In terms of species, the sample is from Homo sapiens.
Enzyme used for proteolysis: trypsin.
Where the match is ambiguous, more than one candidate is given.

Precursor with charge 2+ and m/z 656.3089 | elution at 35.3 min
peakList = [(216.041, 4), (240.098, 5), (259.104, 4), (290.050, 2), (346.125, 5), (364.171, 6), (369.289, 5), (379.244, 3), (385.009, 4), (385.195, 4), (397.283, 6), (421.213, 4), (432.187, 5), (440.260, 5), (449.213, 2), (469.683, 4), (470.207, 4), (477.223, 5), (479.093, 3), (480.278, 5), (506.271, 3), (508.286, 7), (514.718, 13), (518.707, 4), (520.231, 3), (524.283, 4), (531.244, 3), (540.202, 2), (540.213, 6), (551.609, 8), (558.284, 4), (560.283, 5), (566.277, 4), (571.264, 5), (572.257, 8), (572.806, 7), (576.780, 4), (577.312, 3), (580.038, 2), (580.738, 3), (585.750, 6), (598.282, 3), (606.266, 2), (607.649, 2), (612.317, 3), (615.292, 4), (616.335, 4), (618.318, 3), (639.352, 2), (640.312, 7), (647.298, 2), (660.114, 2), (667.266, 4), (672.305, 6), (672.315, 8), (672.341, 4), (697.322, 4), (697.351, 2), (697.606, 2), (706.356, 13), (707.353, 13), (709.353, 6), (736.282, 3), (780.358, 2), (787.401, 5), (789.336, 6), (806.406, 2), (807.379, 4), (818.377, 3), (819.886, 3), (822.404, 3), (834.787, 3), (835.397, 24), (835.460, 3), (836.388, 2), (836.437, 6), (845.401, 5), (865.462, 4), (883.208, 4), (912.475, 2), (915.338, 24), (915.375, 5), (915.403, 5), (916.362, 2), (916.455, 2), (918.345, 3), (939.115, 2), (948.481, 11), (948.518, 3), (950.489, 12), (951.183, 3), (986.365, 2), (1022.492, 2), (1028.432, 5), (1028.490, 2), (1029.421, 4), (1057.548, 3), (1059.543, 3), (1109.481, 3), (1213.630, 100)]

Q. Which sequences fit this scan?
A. {"GILLY(ph)GPPGC(cam)GK": "confident"}

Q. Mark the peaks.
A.
m/z 915.338: y8
m/z 514.718: y9++
m/z 672.315: y7
m/z 640.312: b5
m/z 364.171: y3
m/z 397.283: b4
m/z 571.264: y10++
m/z 369.289: a4
m/z 1028.432: y9
m/z 216.041: imm. Y(ph)
m/z 697.322: b6
m/z 615.292: y6
m/z 612.317: a5
m/z 647.298: prec-H2O++

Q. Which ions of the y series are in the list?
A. y3, y6, y7, y8, y9 and y10.

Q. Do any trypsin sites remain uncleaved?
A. No site was missed.

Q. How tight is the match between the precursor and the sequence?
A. Theoretical m/z 656.3120; mass error -4.7 ppm.